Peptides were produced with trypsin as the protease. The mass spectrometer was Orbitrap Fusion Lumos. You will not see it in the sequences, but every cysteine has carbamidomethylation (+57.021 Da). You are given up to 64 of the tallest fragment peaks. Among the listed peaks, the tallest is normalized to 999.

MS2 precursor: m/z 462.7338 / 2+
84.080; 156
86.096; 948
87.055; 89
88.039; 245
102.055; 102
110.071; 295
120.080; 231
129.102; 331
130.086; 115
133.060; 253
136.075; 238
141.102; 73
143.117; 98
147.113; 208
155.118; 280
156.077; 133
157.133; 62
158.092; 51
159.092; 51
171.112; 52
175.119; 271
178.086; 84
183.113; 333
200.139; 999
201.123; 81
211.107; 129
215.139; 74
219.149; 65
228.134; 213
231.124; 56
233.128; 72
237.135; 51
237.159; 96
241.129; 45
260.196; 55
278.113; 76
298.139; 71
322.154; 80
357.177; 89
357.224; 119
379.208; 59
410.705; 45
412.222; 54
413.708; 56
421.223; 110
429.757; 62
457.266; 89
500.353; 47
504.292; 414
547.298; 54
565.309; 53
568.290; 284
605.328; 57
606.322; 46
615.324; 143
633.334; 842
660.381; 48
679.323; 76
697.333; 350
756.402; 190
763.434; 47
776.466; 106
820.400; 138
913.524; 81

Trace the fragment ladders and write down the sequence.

The precursor at m/z 462.7338, charge 2+, has a neutral mass of 923.453 Da.

Reading the y ions from the C-terminus, with water plus a proton (19.018) as the start:
y1 175.119: +156.101 = R
y2 322.154: +147.035 = M(+15.99)
y3 421.223: +99.069 = V
y4 568.290: +147.067 = F
y5 697.333: +129.043 = E
Between the last y ion and the whole peptide (MH+): 227.13 = maybe A + R, or L/I + N, or Q + V; order not shown

Beginning at a proton (1.007), read the b ions from the N-terminus:
b2 228.134: +227.127 = maybe A + R, or L/I + N, or Q + V; order not shown
b3 357.177: +129.043 = E

So far the sequence reads [227.127]EFVM(+15.99)R, with masses in place of the unread parts.

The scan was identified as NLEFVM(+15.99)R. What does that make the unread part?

Gap 227.127 -> NL (227.127)
The peptide's calculated mass is 923.453 Da.

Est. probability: 0.99
Labelled peaks: immonium L/I (86.096), a1 (87.055), immonium E (102.055), immonium F (120.080), y1-NH3 (158.092), y1 (175.119), a2 (200.139), b2-NH3 (211.107), b2 (228.134), y2 (322.154), b3 (357.177), y3-CH4SO (357.224), y3 (421.223), y4-CH4SO (504.292), y4 (568.290), y5-CH4SO (633.334), y5-H2O (679.323), y5 (697.333)